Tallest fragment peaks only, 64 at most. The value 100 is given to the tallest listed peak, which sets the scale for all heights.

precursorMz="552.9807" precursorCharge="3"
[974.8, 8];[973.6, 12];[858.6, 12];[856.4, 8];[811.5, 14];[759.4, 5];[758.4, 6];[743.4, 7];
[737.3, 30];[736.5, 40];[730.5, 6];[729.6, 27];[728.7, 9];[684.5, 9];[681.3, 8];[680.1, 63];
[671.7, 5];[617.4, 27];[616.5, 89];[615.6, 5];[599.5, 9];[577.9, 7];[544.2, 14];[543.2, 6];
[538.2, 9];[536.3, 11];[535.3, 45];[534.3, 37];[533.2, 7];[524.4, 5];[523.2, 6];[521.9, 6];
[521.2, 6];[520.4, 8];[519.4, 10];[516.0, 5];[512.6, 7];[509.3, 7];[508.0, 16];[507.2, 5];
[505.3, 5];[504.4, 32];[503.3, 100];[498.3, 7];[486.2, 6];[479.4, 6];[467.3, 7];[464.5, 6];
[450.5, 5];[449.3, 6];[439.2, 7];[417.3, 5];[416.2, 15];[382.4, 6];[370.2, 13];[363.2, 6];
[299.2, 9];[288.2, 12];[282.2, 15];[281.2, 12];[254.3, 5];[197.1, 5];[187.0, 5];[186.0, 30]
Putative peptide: [Carbamidomethyl]-KLAGEKDELLSQIR 0.90
Modified residues: carbamidomethylation on the N-terminus | Precursor error: -0.2 ppm | Matched intensity: 58% | Bond coverage: 10 of 13 | Protein: Leucine-rich repeat flightless-interacting protein 2 (Lrrfip2, Q91WK0) | Precursor neutral mass: 1655.920 Da | Order not shown by the fragments: G4-K6, I13-R14
Peak labels: 288.2 y2 | 416.2 y3 | 503.3 y4 | 616.5 y5 | 729.6 y6 | 858.6 y7 | 973.6 y8 | 680.1 y12(2+) | 736.5 y13(2+) | 299.2 b2 | 370.2 b3 | 684.5 b6 | 577.9 b10(2+) | 599.5 y5-NH3 | 281.2 b2-H2O | 282.2 b2-NH3 | 186.0 b1 or b3(2+) | 417.3 y3 13C | 504.4 y4 13C | 617.4 y5 13C | 730.5 y6 13C

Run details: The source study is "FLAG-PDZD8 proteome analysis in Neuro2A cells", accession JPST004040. Sample species: Mus musculus. Recorded for this sample: strain: Neuro2A; material: cells; extract: anti-FLAG immunoprecipitate, SDS-PAGE gel. Digestion was done with trypsin. These are CID spectra acquired on LTQ Orbitrap. Low-resolution MS/MS; allow 0.5 m/z on fragment masses.